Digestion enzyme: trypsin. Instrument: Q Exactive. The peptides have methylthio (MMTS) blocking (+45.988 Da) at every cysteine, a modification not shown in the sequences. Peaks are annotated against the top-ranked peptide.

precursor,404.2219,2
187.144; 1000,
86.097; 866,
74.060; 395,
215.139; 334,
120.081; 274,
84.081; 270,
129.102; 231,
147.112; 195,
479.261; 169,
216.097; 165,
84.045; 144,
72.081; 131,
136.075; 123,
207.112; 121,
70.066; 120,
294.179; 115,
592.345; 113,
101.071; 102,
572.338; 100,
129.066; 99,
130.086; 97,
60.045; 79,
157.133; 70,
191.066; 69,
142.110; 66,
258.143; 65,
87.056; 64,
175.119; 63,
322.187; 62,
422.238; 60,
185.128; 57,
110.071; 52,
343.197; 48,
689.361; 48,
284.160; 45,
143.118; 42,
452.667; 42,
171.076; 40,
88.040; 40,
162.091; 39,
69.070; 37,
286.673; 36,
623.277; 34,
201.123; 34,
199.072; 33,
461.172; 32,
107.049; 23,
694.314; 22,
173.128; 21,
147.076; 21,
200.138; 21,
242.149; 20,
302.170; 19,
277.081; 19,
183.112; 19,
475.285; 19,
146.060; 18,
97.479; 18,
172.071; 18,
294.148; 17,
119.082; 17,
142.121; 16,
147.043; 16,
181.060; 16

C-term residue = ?
Lysine [K].

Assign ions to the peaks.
[(86.097, "imm L/I"), (74.060, "a1"), (120.081, "imm F"), (84.081, "imm K-NH3"), (129.102, "y1-H2O"), (147.112, "y1"), (479.261, "y5"), (216.097, "b2"), (294.179, "y2"), (592.345, "y6"), (130.086, "y1-NH3"), (87.056, "imm N"), (422.238, "y4"), (689.361, "y7-NH3"), (199.072, "b2-NH3")]

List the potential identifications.
  TNLGGAFK (99%)